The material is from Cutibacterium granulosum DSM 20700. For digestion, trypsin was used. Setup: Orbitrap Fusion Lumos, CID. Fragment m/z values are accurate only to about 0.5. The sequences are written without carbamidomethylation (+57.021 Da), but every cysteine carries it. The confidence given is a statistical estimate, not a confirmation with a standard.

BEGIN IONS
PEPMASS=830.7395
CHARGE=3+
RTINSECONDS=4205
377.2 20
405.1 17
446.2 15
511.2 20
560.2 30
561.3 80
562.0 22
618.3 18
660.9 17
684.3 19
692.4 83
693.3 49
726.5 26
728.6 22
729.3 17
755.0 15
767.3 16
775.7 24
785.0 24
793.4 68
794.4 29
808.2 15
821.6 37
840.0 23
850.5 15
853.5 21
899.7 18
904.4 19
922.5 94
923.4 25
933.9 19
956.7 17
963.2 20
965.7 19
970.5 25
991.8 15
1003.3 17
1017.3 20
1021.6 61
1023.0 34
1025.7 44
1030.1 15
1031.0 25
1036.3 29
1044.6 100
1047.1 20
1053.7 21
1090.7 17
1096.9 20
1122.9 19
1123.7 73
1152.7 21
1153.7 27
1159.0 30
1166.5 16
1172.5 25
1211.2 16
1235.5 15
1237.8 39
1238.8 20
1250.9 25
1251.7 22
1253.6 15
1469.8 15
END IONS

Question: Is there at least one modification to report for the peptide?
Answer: No modifications to list.

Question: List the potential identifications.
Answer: AILSEYNHPLVTMVETMDEAAR (0.99)

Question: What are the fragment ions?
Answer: 446.2 [y4] | 561.3 [y5] | 692.4 [y6] | 793.4 [y7] | 922.5 [y8] | 1021.6 [y9] | 1152.7 [y10] | 1253.6 [y11] | 850.5 [y15^2+] | 1053.7 [y18^2+] | 1153.7 [y20^2+] | 1025.7 [b9] | 1237.8 [b11] | 1469.8 [b13] | 785.0 [b14^2+] | 965.7 [b17^2+] | 1023.0 [b18^2+] | 1159.0 [b21^2+] | 904.4 [y8-H2O] | 956.7 [b17-H2O^2+] | 693.3 [y6 M+1] | 794.4 [y7 M+1] | 923.4 [y8 M+1] | 1238.8 [b11 M+1]

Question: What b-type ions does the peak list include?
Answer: b9, b11, b13, b14, b17, b18 and b21.

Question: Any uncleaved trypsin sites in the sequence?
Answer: None were missed.